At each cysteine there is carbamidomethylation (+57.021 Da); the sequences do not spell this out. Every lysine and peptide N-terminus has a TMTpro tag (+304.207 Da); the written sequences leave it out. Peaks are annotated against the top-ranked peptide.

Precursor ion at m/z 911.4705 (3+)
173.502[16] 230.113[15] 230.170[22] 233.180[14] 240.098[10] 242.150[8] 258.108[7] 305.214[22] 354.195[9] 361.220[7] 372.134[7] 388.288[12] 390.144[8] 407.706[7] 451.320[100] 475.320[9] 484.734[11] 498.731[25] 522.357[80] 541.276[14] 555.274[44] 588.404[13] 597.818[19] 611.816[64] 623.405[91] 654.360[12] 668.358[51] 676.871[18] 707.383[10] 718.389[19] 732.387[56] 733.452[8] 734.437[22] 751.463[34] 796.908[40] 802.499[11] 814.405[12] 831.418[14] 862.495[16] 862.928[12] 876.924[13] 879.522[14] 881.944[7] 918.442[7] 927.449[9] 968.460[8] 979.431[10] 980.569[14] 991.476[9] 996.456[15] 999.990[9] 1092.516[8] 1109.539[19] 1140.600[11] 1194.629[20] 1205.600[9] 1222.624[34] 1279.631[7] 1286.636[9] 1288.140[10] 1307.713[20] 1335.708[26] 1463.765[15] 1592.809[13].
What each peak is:
451.320: y_1+
522.357: y_2+
623.405: y_3+
751.463: y_4+
879.522: y_5+
980.569: y_6+
1140.600: y_7+
707.383: b_3+
354.195: b_3++
996.456: b_5+
498.731: b_5++
1109.539: b_6+
555.274: b_6++
1222.624: b_7+
611.816: b_7++
1335.708: b_8+
668.358: b_8++
1463.765: b_9+
732.387: b_9++
1592.809: b_10+
796.908: b_10++
876.924: b_11++
927.449: b_12++
991.476: b_13++
733.452: y_4-H2O+
734.437: y_4-NH3+
862.495: y_5-NH3+
979.431: b_5-NH3+
1092.516: b_6-NH3+
1205.600: b_7-NH3+
918.442: b_12-H2O++
968.460: a_5+
1194.629: a_7+
1307.713: a_8+
230.113: internal TQ
240.098: internal QE-H2O
242.150: internal LQ
258.108: internal QE
372.134: internal CTQ-H2O
390.144: internal CTQ
305.214: cleaved tag
Possible identities: {"MRDCELLLQECTQQTAK": 0.99}
Modified residues: only the fixed ones
Elemental formula: C101[13C]14H196N28[15N]4O37S3
Mass error: -2.0 ppm
Cleavages seen: 13 of 16
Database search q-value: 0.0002
Organism: Rattus norvegicus
Order taken from the database: M1-D3, C4-E5

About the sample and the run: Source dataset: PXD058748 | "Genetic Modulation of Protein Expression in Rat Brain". Biological source: Rattus norvegicus. Experimental condition: material: whole brain. enzyme=trypsin. Acquisition details: instrument Orbitrap Fusion, fragmentation HCD.